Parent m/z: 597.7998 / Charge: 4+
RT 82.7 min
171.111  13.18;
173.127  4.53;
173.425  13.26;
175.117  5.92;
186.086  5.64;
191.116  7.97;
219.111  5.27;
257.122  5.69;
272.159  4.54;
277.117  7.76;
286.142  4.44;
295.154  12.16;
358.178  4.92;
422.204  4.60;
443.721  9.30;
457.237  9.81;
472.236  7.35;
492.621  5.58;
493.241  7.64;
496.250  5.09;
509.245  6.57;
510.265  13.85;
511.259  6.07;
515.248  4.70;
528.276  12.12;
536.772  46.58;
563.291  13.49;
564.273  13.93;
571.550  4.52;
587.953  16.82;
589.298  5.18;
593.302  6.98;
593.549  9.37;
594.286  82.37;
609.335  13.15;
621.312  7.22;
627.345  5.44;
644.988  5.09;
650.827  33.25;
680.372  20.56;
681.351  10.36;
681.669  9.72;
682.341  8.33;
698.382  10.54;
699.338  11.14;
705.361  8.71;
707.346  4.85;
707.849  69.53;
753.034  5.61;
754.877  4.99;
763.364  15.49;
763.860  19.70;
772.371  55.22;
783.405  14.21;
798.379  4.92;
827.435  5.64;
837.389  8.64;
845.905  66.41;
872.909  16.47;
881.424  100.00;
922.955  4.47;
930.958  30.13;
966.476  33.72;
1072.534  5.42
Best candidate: LGTGQAVAFENIDK[Carboxymethyl]APEERER
Estimated probability: 75%
Could also be: none of these (25%)
Neutral mass: 2387.170 Da
Annotation:
171.111  b2
175.117  y1
186.086  int. GQ
191.116  int. AF-CO
219.111  int. AF
257.122  int. GQA
272.159  b3
277.117  int. FE
295.154  y4++
358.178  y8+++
443.721  y7++
457.237  b5
472.236  y11+++
510.265  b6-H2O
515.248  y12+++
528.276  b6
536.772  y8++
564.273  y13+++
587.953  y14+++
589.298  y4
593.302  parent-H2O++++
593.549  parent-NH3++++
594.286  y9++
609.335  b7-H2O
627.345  b7
650.827  y10++
680.372  b8-H2O
681.351  b8-NH3
698.382  b8
699.338  y11-NH3++
707.849  y11++
763.364  y12-H2O++
763.860  y12-NH3++
772.371  y12++
798.379  y6-NH3
827.435  b9-H2O
837.389  y13-NH3++
845.905  y13++
872.909  y14-NH3++
881.424  y14++
930.958  y15++
966.476  y16++
1072.534  y8

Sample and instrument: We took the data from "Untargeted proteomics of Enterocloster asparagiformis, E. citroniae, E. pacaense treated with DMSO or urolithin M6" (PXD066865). The sample: material: cell lysate; treatment: vehicle (DMSO); time: 4 h. The enzyme used for digestion was trypsin. Measurements were performed with Orbitrap Fusion as the instrument.